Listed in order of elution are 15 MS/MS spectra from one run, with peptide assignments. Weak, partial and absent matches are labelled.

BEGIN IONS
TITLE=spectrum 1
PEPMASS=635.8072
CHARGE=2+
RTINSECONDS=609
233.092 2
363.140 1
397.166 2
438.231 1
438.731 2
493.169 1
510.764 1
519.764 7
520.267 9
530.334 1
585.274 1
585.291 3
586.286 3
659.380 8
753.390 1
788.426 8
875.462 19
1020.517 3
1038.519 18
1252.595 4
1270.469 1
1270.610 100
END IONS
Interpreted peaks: 530.33 -> y4; 659.38 -> y5; 788.43 -> y6; 875.46 -> y7; 438.23 -> y7 2+; 1038.52 -> y8; 519.76 -> y8 2+; 585.29 -> y9 2+; 233.09 -> b2; 1020.52 -> y8-H2O; 510.76 -> y8-H2O 2+; 1270.61 -> prec; 520.27 -> y8 2+ M+1
ID: TMYSEELNKR
Estimated probability: 99%
Theoretical neutral mass: 1269.6023 Da
Precursor mass error: -2.0 ppm

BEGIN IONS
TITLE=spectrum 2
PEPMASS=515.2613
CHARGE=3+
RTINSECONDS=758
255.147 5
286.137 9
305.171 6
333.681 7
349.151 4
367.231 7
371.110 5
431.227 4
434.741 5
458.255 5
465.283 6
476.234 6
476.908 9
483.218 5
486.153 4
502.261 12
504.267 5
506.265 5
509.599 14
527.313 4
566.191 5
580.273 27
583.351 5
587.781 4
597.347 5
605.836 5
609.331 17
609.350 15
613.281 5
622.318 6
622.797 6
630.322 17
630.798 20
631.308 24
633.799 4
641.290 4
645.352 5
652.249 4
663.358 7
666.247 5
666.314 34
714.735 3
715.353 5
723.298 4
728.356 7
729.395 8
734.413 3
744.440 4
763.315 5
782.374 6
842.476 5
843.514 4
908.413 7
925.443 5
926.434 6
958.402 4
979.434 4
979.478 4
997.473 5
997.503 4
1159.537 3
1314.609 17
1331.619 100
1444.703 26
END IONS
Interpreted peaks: 609.33 -> y5; 305.17 -> y5 2+; 925.44 -> y8; 1159.54 -> y10; 580.27 -> y10 2+; 630.80 -> y11 2+; 1331.62 -> y12; 666.31 -> y12 2+; 1444.70 -> y13; 908.41 -> y8-NH3; 367.23 -> b4-H2O; 349.15 -> internal YAN
ID: VLATYANSDPHDLK
Estimated probability: 90%
Theoretical neutral mass: 1542.7678 Da
Precursor mass error: -3.7 ppm

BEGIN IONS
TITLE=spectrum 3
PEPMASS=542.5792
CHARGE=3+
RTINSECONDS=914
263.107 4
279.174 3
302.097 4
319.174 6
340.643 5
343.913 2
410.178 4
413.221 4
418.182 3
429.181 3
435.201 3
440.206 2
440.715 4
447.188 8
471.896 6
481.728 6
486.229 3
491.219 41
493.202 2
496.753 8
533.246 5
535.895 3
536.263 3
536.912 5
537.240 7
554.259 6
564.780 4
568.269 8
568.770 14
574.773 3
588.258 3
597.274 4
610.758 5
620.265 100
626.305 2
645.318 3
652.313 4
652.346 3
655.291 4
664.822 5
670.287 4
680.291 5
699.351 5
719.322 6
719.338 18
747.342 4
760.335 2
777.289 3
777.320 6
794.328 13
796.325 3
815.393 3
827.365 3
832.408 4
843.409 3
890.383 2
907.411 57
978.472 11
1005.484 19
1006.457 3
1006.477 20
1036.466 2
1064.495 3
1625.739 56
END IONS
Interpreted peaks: 319.17 -> y3; 491.22 -> y5; 620.27 -> y6; 719.34 -> y7; 832.41 -> y8; 794.33 -> b7; 907.41 -> b8; 1006.48 -> b9; 568.27 -> b10 2+; 815.39 -> y8-NH3; 747.34 -> y13-H2O 2+; 777.29 -> b7-NH3; 843.41 -> b8-CH4SO; 890.38 -> b8-NH3; 588.26 -> b11-NH3 2+; 536.91 -> prec-NH3 3+; 1625.74 -> prec; 302.10 -> internal EGD; 533.25 -> internal NRFD
ID: GGM(ox)NRFDLVEGDGSR
Estimated probability: 90%
Theoretical neutral mass: 1624.7264 Da
Precursor mass error: -6.5 ppm

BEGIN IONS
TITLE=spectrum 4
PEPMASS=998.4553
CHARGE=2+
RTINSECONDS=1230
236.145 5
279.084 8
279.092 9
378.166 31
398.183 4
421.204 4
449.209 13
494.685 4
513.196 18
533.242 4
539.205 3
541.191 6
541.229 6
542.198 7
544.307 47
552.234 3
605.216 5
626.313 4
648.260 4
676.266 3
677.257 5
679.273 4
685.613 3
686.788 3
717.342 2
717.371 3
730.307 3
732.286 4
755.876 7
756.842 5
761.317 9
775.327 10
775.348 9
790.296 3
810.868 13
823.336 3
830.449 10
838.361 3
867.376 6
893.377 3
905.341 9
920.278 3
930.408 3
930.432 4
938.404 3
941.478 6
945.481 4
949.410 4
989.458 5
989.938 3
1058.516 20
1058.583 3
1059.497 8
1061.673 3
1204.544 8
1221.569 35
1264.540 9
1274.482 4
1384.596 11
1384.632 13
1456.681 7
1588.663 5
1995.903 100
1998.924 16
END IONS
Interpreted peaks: 544.31 -> y5; 1058.52 -> y10; 1221.57 -> y11; 1384.63 -> y12; 867.38 -> y15 2+; 378.17 -> b3; 541.23 -> b4; 775.33 -> b6; 938.40 -> b7; 1204.54 -> y11-NH3; 989.46 -> prec-H2O 2+; 989.94 -> prec-NH3 2+; 1995.90 -> prec; 513.20 -> internal YDYA
ID: VYDYAYYNDLGDPDKGK
Estimated probability: 90%
Theoretical neutral mass: 1994.8898 Da
Precursor mass error: +3.1 ppm

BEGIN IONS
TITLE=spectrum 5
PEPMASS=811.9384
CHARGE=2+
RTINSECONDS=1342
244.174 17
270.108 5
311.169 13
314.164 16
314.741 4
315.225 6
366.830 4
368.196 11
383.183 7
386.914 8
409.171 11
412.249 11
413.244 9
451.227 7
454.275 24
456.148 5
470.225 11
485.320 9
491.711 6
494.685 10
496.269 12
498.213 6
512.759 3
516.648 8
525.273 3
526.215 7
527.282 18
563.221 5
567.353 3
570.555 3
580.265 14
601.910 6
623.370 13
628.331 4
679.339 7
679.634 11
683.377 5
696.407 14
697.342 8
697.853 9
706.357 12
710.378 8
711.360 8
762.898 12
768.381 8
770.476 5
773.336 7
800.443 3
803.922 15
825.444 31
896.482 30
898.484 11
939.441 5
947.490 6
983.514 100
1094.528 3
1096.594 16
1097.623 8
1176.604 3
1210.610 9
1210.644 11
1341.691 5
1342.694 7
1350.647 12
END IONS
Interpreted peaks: 454.28 -> y4; 567.35 -> y5; 696.41 -> y6; 825.44 -> y7; 896.48 -> y8; 983.51 -> y9; 1096.59 -> y10; 1210.64 -> y11; 413.24 -> b4; 527.28 -> b5; 697.34 -> y13-NH3 2+; 710.38 -> b7-NH3
ID: VIAENLSAEEIHGLK
Estimated probability: 99%
Theoretical neutral mass: 1621.8675 Da
Precursor mass error: -3.3 ppm

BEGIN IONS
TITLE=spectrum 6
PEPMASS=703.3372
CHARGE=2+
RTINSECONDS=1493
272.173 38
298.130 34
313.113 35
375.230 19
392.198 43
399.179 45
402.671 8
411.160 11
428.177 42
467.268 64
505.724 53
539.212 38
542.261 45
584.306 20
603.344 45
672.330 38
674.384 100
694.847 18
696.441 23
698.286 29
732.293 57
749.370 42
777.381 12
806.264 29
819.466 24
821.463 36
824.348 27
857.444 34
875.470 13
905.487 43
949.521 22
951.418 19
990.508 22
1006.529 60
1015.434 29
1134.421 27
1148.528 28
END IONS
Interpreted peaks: 375.23 -> y3; 603.34 -> y5; 674.38 -> y6; 821.46 -> y7; 949.52 -> y8; 1006.53 -> y9; 313.11 -> b4; 732.29 -> b8
ID: (pyro)-QSGGSGQFADITVR
Estimated probability: 99%
Theoretical neutral mass: 1404.6634 Da
Precursor mass error: -2.5 ppm

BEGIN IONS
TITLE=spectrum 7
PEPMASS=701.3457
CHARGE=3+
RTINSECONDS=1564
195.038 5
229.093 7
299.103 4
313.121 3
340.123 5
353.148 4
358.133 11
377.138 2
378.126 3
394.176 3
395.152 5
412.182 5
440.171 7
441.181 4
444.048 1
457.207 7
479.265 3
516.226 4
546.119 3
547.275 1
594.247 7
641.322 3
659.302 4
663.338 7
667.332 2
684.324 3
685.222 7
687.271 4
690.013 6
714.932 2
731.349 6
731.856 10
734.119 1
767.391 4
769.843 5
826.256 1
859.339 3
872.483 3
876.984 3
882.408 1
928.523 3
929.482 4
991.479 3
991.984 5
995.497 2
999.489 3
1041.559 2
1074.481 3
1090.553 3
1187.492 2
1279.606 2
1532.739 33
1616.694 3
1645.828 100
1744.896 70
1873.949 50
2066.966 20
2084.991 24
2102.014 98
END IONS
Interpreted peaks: 1090.55 -> y9; 731.35 -> y12 2+; 1532.74 -> y13; 1645.83 -> y14; 1744.90 -> y15; 1873.95 -> y16; 229.09 -> b2; 358.13 -> b3; 457.21 -> b4; 641.32 -> b6; 340.12 -> b3-H2O; 440.17 -> b4-NH3; 2102.01 -> prec; 731.86 -> y12 2+ M+1
ID: NNEVLAEEITERDEEALK
Estimated probability: 90%
Theoretical neutral mass: 2101.0175 Da
Precursor mass error: -1.1 ppm

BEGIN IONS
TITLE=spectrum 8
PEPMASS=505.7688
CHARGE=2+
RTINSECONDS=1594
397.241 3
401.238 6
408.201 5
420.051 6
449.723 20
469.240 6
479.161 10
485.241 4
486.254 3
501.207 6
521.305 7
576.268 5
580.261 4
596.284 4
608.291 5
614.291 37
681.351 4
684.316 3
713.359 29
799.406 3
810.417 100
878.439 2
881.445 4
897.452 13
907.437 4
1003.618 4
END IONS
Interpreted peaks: 485.24 -> y3; 614.29 -> y4; 713.36 -> y5; 810.42 -> y6; 897.45 -> y7; 397.24 -> b4; 596.28 -> y4-H2O
ID: ISPVEYFR
Estimated probability: 99%
Theoretical neutral mass: 1009.5233 Da
Precursor mass error: -0.2 ppm

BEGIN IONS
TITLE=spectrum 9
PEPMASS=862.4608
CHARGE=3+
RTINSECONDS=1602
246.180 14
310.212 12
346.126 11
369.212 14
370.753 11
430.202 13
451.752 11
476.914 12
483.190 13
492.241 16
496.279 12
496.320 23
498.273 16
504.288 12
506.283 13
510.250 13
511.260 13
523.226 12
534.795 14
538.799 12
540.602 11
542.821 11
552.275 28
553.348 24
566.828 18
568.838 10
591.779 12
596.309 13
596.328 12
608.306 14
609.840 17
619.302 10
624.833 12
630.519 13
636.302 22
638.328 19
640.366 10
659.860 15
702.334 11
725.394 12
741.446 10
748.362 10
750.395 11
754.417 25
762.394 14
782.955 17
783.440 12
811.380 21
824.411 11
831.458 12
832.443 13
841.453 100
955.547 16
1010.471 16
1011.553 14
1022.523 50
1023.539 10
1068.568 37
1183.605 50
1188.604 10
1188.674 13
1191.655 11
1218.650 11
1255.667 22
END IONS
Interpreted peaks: 246.18 -> y2; 496.32 -> y4; 553.35 -> y5; 640.37 -> y6; 754.42 -> y7; 841.45 -> y8; 1011.55 -> y10; 506.28 -> y10 2+; 1068.57 -> y11; 534.80 -> y11 2+; 1183.61 -> y12; 1022.52 -> b10; 1218.65 -> b12; 824.41 -> y8-NH3; 619.30 -> y13-NH3 2+; 725.39 -> y15-NH3 2+; 369.21 -> b4-H2O; 750.40 -> b15-H2O 2+; 310.21 -> internal IPV
ID: VSSIAEQHGIPVIADGGISNSGHIVK
Estimated probability: 90%
Theoretical neutral mass: 2584.3609 Da
Precursor mass error: -0.1 ppm

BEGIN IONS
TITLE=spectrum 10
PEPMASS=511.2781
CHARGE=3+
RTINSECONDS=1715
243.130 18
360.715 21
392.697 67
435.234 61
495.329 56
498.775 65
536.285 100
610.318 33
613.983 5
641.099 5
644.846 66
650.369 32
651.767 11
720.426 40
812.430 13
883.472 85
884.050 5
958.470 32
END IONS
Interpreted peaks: 435.23 -> y3; 536.29 -> y4; 495.33 -> b5; 812.43 -> b8; 883.47 -> b9; 498.78 -> b10 2+
ID: VKGPLGEMAITYPR
Estimated probability: 90%
Theoretical neutral mass: 1530.8228 Da
Precursor mass error: -6.8 ppm

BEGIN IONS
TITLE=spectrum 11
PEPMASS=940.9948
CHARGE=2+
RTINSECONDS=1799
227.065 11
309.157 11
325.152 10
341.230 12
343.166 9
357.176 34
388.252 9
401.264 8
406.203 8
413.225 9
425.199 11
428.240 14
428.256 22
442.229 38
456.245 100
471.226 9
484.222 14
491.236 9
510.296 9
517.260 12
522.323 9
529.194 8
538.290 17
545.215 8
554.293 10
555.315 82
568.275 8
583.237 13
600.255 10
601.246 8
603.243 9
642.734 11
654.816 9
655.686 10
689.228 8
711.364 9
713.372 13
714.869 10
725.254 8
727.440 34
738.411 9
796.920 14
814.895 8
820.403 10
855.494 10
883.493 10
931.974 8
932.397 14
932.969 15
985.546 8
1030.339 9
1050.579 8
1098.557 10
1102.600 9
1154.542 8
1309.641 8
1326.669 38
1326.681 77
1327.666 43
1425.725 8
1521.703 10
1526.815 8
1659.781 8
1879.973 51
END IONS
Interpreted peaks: 388.25 -> y3; 727.44 -> y6; 855.49 -> y7; 1098.56 -> y9; 1326.67 -> y11; 1425.73 -> y12; 713.37 -> y12 2+; 357.18 -> b3; 456.25 -> b4; 555.32 -> b5; 1154.54 -> b10; 1309.64 -> y11-NH3; 538.29 -> b5-NH3; 931.97 -> prec-H2O 2+; 442.23 -> internal QDVV; 1327.67 -> y11 M+1
ID: IQDVVPMDQQPELLQK
Estimated probability: 90%
Theoretical neutral mass: 1879.9713 Da
Precursor mass error: +2.0 ppm

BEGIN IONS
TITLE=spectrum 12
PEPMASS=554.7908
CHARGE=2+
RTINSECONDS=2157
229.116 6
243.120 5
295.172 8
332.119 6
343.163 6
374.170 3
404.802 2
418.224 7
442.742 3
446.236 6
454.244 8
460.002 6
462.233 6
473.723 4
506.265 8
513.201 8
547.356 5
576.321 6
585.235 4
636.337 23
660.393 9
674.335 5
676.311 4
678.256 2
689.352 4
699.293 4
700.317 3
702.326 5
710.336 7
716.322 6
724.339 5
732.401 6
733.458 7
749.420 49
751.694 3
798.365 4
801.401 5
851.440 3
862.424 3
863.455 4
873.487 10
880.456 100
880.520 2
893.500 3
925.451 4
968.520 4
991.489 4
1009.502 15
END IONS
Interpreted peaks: 636.34 -> y5; 749.42 -> y6; 880.46 -> y7; 1009.50 -> y8; 229.12 -> b2; 702.33 -> b6; 732.40 -> y6-NH3; 991.49 -> y8-H2O; 798.37 -> b7-NH3; 343.16 -> internal IDN
ID: VEMIDNLFK
Estimated probability: 99%
Theoretical neutral mass: 1107.5634 Da
Precursor mass error: +3.3 ppm

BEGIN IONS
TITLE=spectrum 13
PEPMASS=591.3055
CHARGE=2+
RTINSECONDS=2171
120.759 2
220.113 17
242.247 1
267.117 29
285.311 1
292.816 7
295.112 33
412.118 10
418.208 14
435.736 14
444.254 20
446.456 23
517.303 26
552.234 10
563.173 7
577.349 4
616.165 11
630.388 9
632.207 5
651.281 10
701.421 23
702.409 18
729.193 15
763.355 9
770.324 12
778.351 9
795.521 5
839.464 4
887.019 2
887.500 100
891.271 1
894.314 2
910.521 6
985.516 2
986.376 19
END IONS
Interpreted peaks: 517.30 -> y5; 630.39 -> y6; 701.42 -> y7; 887.50 -> y8; 444.25 -> y8 2+; 295.11 -> b2; 552.23 -> b4; 435.74 -> y8-NH3 2+; 267.12 -> a2
ID: YMWAIVDGVK
Estimated probability: 90%
Theoretical neutral mass: 1180.5951 Da
Precursor mass error: +1.2 ppm

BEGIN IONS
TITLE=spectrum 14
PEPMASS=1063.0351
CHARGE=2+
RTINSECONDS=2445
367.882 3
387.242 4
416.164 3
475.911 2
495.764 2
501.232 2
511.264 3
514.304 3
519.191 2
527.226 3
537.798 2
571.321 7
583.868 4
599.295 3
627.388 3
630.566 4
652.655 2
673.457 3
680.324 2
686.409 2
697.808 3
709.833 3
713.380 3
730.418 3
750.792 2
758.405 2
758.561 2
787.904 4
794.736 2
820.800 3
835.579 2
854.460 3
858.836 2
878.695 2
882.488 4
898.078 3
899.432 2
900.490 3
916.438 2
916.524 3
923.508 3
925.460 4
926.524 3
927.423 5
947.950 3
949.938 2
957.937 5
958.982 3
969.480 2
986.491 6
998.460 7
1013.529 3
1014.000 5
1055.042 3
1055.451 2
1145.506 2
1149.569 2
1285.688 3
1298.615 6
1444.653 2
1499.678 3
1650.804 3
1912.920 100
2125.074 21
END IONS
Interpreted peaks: 927.42 -> y8; 998.46 -> y9; 1912.92 -> y19; 514.30 -> b5; 627.39 -> b6; 1285.69 -> b14; 899.43 -> y18-H2O 2+; 947.95 -> y19-H2O 2+; 2125.07 -> prec
ID: VLPGFLGGSADLASSNM(ox)TLMK
Estimated probability: 50%
Runners-up: VLPGFLGGSADLASSNMTLM(ox)K, 40%

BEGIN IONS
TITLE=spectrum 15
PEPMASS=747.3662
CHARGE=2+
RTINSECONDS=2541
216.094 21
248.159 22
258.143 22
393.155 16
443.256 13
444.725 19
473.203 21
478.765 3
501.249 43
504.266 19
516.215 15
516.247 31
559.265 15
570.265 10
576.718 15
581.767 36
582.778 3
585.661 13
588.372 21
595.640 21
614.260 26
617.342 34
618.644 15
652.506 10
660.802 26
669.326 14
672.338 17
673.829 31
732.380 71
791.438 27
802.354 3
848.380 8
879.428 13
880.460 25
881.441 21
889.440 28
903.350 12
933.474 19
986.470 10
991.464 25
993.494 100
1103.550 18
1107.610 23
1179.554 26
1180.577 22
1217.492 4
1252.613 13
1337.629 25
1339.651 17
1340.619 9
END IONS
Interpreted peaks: 504.27 -> y4; 617.34 -> y5; 732.38 -> y6; 993.49 -> y8; 1179.55 -> y9; 1337.63 -> y11; 669.33 -> y11 2+; 501.25 -> b5; 581.77 -> y9-NH3 2+; 660.80 -> y11-NH3 2+; 1217.49 -> b11-NH3; 258.14 -> internal VSA
ID: GVSAWNFDLEDLK
Estimated probability: 99%
Theoretical neutral mass: 1492.7198 Da
Precursor mass error: -1.3 ppm

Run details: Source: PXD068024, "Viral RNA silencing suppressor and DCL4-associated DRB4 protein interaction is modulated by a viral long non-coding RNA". Species: Nicotiana benthamiana. Agroinfiltrated leaves; biotin 200 µM for 6 h; RIPA lysis, desalting, streptavidin bead enrichment, on-bead trypsin digestion; nanoElute 2 with timsTOF Pro 2, DDA. Anti-Flag immunoprecipitation runs on Q Exactive Plus. Sample conditions: material: leaf; treatment: TurboID-EYFP-p14 (bait); extract: streptavidin enrichment of biotinylated proteins; dose: 200 µM biotin; time: 40 h post-infiltration plus 6 h biotin; method: timsTOF Pro 2, DDA. Digestion of the proteins employed trypsin.